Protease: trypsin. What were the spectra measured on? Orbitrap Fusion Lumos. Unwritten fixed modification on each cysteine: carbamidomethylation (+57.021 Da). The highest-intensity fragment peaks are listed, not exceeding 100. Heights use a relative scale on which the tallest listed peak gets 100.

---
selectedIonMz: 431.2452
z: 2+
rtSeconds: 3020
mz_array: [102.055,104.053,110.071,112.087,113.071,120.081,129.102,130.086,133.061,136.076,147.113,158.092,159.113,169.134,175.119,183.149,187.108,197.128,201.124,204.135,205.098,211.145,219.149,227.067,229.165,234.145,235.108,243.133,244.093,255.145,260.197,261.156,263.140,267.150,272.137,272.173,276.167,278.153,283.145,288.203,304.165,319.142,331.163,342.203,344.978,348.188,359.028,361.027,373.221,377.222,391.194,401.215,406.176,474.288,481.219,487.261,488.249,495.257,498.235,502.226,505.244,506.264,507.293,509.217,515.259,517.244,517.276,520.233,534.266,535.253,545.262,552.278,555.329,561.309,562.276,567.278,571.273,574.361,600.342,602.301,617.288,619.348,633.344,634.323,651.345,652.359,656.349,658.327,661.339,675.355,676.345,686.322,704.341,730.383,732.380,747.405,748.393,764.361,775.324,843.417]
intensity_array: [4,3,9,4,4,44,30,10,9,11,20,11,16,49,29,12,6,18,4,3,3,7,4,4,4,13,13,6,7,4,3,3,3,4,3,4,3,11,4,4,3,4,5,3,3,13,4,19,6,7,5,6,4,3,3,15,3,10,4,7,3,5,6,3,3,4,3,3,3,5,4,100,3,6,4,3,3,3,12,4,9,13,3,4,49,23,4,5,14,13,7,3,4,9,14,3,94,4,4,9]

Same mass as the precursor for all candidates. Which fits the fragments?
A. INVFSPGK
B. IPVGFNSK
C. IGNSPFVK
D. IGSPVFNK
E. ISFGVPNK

Answer: B
b and y ions that find a matching peak: 4 for A, 8 for B, 2 for C, 4 for D and 5 for E.

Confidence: 99%
Explained peaks: 120.081 (immonium F) | 129.102 (y1-H2O) | 130.086 (y1-NH3) | 147.113 (y1) | 169.134 (int PV-CO) | 183.149 (a2) | 197.128 (int PV) | 205.098 (int GF) | 211.145 (b2) | 234.145 (y2) | 304.165 (int VGF) | 319.142 (int GFN) | 331.163 (y3-NH3) | 348.188 (y3) | 401.215 (int PVGF) | 406.176 (int GFNS) | 495.257 (y4) | 515.259 (int PVGFN) | 534.266 (y5-H2O) | 535.253 (y5-NH3) | 552.278 (y5) | 634.323 (y6-NH3) | 651.345 (y6) | 730.383 (y7-H2O) | 748.393 (y7)